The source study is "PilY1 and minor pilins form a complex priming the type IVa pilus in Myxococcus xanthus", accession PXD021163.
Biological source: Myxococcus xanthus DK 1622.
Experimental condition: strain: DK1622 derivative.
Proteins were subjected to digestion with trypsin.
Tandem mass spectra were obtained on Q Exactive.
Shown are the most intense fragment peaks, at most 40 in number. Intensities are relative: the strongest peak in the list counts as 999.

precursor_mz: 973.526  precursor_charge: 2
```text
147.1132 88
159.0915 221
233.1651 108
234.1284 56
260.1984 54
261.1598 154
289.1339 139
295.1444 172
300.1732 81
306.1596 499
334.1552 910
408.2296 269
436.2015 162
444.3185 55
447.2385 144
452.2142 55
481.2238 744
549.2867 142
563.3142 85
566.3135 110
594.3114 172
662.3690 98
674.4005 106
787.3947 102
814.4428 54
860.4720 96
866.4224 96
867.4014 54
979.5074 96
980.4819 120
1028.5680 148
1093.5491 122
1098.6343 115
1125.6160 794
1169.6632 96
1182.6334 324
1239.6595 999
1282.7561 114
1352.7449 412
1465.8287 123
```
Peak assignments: 147.1132 = y1 | 260.1984 = y2 | 444.3185 = y4 | 860.4720 = y8 | 1028.5680 = y10 | 1125.6160 = y11 | 563.3142 = y11++ | 1182.6334 = y12 | 1239.6595 = y13 | 1352.7449 = y14 | 1465.8287 = y15 | 334.1552 = b2 | 481.2238 = b3 | 594.3114 = b4 | 306.1596 = a2 | 566.3135 = a4 | 233.1651 = internal-FL-CO | 261.1598 = internal-FL | 295.1444 = internal-FF | 408.2296 = internal-FFL | 452.2142 = internal-PPAGE | 159.0915 = imm(W)
Candidates:
* WFFLLGGPPAGETEALLK, 0.99
Molecular formula: C95H140N20O24
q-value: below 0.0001
Protein: ATPase, AAA family (MXAN_3195, Q1D7H7)
Location: 313-330
Order not fixed by the main ion series: W1-F2, P9-A10, G11-E14, A15-L16